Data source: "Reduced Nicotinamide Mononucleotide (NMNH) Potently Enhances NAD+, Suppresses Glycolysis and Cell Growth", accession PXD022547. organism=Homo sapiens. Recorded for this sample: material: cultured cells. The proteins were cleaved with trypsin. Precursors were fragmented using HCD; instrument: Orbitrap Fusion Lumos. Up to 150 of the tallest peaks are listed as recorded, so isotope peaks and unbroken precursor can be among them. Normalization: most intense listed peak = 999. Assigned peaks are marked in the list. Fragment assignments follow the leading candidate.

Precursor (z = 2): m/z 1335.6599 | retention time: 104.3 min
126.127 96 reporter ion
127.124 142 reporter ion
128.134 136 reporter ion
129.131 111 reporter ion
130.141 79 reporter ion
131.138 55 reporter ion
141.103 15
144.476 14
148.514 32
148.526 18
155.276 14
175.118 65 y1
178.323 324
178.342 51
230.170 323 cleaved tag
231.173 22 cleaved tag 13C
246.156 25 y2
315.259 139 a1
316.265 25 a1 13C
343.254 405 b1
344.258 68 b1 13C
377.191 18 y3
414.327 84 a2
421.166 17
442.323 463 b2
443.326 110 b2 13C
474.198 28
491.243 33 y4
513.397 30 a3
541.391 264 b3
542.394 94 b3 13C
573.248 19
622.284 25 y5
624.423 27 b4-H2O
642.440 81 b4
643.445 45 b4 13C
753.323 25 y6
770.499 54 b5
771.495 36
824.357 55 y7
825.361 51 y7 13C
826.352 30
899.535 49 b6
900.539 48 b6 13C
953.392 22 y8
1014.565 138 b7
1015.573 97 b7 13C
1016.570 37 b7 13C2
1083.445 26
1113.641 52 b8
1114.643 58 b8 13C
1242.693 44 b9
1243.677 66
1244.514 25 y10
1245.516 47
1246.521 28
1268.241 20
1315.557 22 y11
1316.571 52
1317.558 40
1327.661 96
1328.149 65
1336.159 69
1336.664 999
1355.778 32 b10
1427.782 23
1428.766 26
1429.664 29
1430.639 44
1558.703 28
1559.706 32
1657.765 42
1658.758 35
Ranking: {"(tmt)-LVVTQEDVELAYQEAMMNMAR": "99%"}
Monoisotopic mass: 2669.3066 Da
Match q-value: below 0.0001
Protein's organism: Homo sapiens
Stretches of unproven order: Y12-Q13